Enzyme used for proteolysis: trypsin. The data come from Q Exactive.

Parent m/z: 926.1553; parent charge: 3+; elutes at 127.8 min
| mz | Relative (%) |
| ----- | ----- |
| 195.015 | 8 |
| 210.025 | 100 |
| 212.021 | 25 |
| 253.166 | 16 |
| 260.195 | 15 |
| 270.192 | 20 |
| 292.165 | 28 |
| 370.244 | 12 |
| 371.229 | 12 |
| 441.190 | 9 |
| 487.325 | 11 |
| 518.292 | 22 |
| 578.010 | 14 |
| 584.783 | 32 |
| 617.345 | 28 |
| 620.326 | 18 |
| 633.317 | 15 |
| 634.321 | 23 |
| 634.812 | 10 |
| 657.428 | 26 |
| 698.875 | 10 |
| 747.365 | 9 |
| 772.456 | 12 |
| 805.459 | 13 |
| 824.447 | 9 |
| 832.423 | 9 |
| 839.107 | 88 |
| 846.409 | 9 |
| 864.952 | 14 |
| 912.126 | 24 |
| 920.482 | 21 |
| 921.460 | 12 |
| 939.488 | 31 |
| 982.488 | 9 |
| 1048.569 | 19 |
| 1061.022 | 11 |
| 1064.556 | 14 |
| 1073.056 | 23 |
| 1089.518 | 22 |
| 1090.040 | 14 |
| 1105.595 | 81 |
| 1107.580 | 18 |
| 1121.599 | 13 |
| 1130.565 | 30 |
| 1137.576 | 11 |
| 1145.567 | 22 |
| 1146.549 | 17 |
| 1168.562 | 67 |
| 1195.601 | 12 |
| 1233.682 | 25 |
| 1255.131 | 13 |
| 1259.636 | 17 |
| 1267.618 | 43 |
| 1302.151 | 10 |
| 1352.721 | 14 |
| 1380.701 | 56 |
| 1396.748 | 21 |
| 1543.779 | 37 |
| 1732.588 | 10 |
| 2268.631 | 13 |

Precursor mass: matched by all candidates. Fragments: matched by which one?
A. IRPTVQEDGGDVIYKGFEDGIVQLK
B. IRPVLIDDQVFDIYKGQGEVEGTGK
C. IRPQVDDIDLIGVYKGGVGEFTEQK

The answer is A. How many b and y ions does each candidate match? 20 for A, 1 for B and 2 for C.

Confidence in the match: 99%
Annotation: 253.166 b2-NH3, 260.195 y2, 270.192 b2, 292.165 YK internal, 370.244 y3-H2O, 371.229 y3-NH3, 487.325 y4, 584.783 b11^2, 617.345 y11^2, 634.321 b12^2, 657.428 y6, 698.875 y12^2, 772.456 y7, 864.952 b16^2, 920.482 p-NH3^3, 939.488 b8, 1048.569 y9, 1105.595 y10, 1145.567 b21^2, 1168.562 b11, 1233.682 y11, 1267.618 b12, 1352.721 a13, 1380.701 b13, 1396.748 y12, 1543.779 b14